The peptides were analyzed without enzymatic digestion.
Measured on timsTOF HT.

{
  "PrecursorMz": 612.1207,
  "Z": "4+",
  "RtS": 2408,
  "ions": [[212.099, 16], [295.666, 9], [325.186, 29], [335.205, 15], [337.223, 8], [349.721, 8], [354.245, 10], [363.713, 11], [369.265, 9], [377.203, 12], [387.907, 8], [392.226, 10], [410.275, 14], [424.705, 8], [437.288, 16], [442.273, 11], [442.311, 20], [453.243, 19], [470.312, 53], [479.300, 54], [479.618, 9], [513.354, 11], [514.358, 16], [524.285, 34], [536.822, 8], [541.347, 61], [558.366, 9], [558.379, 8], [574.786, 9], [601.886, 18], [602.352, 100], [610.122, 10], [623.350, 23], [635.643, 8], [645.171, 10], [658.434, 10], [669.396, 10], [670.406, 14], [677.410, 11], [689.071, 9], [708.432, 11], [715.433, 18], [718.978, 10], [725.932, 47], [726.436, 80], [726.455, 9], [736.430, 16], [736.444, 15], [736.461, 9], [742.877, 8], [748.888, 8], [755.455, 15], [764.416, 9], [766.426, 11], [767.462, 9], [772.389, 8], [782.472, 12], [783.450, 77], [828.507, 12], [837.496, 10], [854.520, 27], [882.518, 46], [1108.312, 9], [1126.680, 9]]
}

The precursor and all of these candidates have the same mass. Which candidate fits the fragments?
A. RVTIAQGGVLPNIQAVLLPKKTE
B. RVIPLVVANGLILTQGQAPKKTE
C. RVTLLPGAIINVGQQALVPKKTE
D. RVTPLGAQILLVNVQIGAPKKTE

Option A.

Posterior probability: 0.99
Marked peaks: int LPN 325.186, b6++ 335.205, b7++ 363.713, y3+ 377.203, b8++ 392.226, a4+ 442.311, int PNIQ 453.243, b4+ 470.312, a5+ 513.354, int PNIQA 524.285, b5+ 541.347, y5+ 602.352, int PNIQAV 623.350, b6+ 669.396, y12++ 677.410, y6+ 715.433, y13++ 725.932, b7+ 726.436, a8+ 755.455, b8-NH3+ 766.426, y14++ 782.472, b8+ 783.450, y7+ 828.507, a9+ 854.520, b9+ 882.518, y10+ 1126.680